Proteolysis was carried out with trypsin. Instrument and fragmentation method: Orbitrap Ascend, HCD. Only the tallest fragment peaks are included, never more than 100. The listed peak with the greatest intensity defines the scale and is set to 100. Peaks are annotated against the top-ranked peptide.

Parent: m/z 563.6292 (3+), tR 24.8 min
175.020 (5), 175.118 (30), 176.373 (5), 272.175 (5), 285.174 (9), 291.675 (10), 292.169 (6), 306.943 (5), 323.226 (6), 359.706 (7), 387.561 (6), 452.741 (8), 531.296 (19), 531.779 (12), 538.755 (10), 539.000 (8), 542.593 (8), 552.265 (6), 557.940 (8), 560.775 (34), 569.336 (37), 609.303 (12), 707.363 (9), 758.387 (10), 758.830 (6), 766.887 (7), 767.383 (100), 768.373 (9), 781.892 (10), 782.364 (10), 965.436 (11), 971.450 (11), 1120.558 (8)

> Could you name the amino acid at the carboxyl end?
Arginine, symbol R.

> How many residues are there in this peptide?
The peptide has 12 residues.

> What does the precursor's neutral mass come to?
Take the m/z, subtract 1.00728, multiply what remains by 3, and you get 1687.866 Da.

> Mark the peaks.
y1 +R at 175.118; y5 at 569.336; y5++ at 285.174; b3++ +(tmtpro)-RQE at 359.706; b5++ +GE at 452.741; b7 +SE at 1120.558; b7++ at 560.775; b8++ +P at 609.303; b10++ +PV at 707.363; b7-NH3++ at 552.265

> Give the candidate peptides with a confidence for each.
(tmtpro)-RQEGESEPPVTR, very strong

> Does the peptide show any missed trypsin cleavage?
Uncut after R1; total 1.

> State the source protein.
tRNA (uracil-5-)-methyltransferase homolog A (TRMT2A, Q8IZ69, Homo sapiens), residues 156 to 167.

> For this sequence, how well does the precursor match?
Referenced to the computed m/z of 563.6344, the error is -9.2 ppm.

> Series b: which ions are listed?
b3, b5, b7, b8 and b10.